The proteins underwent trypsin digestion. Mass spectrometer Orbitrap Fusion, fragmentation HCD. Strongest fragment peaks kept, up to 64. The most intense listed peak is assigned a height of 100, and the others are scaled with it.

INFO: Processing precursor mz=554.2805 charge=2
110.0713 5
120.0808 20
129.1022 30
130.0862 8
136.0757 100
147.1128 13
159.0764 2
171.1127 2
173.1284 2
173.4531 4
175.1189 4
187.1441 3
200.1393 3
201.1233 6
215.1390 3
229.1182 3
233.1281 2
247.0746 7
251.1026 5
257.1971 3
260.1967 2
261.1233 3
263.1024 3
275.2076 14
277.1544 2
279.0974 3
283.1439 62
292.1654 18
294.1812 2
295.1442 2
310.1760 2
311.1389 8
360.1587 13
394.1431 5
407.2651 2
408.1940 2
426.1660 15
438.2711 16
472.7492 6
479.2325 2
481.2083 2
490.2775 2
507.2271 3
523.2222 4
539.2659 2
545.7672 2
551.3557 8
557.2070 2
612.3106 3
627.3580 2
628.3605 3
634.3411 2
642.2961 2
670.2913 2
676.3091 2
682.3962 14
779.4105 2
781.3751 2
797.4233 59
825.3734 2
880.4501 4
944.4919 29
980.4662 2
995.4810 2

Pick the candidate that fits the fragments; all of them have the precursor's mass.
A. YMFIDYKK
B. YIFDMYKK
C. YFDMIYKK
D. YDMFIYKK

C fits best. Totals of matched b and y ions: 7 for A, 7 for B, 12 for C and 9 for D.

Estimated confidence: very strong
Marked peaks: immonium F at 120.0808, y1-H2O at 129.1022, y1-NH3 at 130.0862, immonium Y at 136.0757, y1 at 147.1128, internal DM at 247.0746, y2-H2O at 257.1971, internal FD at 263.1024, y2 at 275.2076, internal IY at 277.1544, a2 at 283.1439, internal YK at 292.1654, b2 at 311.1389, internal DMI at 360.1587, internal FDM at 394.1431, internal MIY at 408.1940, b3 at 426.1660, y3 at 438.2711, y7++ at 472.7492, internal FDMI at 507.2271, internal DMIY at 523.2222, parent-NH3++ at 545.7672, y4 at 551.3557, b4 at 557.2070, a5 at 642.2961, b5 at 670.2913, y5 at 682.3962, y6-H2O at 779.4105, y6 at 797.4233, y7 at 944.4919